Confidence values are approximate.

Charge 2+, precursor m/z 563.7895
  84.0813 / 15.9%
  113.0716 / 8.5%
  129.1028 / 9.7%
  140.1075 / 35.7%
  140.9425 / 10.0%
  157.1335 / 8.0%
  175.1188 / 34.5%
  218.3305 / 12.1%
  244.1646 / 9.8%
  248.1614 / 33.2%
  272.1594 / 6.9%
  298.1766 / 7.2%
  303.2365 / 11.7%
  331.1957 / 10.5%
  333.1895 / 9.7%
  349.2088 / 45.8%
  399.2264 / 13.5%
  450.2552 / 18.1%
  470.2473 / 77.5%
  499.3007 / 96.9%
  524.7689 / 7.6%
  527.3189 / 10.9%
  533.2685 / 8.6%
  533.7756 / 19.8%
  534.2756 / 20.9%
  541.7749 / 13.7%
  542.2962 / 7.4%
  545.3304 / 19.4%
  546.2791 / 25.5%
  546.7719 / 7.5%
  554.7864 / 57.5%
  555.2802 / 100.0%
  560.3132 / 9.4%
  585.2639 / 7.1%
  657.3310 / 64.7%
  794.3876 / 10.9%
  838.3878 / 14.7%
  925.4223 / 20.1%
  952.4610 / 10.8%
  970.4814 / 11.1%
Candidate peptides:
1) K(+56.03)SGGRDHTGR, 85%
2) (+56.03)-KSGGRDHTGR, 5%
The fragments leave the site open.
Mods: propionylation on K1 | Calculated monoisotopic mass: 1125.5639 Da | Matched intensity: 48% | Bond coverage: 5 of 9 | Protein: Large ribosomal subunit protein uL2m (MRPL2, Q5T653) | Organism: Homo sapiens | Residues whose order the peaks leave open: K1-S2, G3-R5, T8-G9
Fragment ions, taking the likeliest candidate: 157.1335 is a1; 175.1188 is y1; 244.1646 is a2; 272.1594 is b2; 333.1895 is y3; 470.2473 is y4; 542.2962 is b5; 554.7864 is precursor-H2O++; 555.2802 is precursor-NH3++; 585.2639 is y5; 657.3310 is b6; 794.3876 is b7; 838.3878 is y8-NH3; 925.4223 is y9-NH3; 952.4610 is b9

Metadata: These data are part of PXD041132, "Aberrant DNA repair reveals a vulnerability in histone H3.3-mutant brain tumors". The sample originates from Homo sapiens. The study asks how pediatric glioma histone H3.3 mutations (K27M, G34R, G34V) affect histone modifications alongside aberrant DNA repair. U2OS cells expressing SNAP-tagged wild-type or mutant H3.3 were extracted, and histone bands were profiled for post-translational modifications by label-free LC-MS/MS, with solvent blanks included. Recorded for this sample: strain: U2OS; material: cells (histone gel bands from total extract). Enzymatic digestion was performed using trypsin. Fragmentation: HCD; instrument: Q Exactive HF.